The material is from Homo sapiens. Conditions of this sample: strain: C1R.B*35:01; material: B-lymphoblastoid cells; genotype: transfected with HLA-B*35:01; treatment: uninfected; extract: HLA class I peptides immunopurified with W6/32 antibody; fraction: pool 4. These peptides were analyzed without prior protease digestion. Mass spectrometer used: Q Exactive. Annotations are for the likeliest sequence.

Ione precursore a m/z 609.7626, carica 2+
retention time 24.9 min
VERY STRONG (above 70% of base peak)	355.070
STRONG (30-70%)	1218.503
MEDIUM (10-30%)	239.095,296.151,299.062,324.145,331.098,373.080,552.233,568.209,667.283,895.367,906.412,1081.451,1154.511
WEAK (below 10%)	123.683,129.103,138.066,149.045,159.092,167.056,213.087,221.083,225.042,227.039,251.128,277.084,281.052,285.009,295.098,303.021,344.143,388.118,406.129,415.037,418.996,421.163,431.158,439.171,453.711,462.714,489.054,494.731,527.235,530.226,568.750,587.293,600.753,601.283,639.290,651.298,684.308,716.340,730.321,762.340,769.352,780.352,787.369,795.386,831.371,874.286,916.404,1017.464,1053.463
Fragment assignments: 159.092 -> immonium W, 277.084 -> y(2)-H2O, 295.098 -> y(2), 296.151 -> a(2), 324.145 -> b(2), 344.143 -> int. DEV, 406.129 -> y(3)-H2O, 421.163 -> b(3)-H2O, 431.158 -> int. WDE, 439.171 -> b(3), 453.711 -> b(7)-H2O(2+), 462.714 -> b(7)(2+), 527.235 -> b(8)(2+), 530.226 -> int. WDEV, 552.233 -> y(4), 568.209 -> b(4), 600.753 -> p-H2O(2+), 639.290 -> a(5), 651.298 -> y(5), 667.283 -> b(5), 762.340 -> y(6)-H2O, 780.352 -> y(6), 795.386 -> b(6), 831.371 -> y(7)-CH4SO, 895.367 -> y(7), 906.412 -> b(7)-H2O, 1053.463 -> b(8), 1081.451 -> y(8), 1218.503 -> p
Match: HWDEVKEEM[Oxidation] (prob. 99%)
Calculated mass: 1217.5023 Da
Precursor mass error: +6.9 ppm
Share of listed intensity explained: 48%
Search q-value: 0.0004
Order taken from the database: none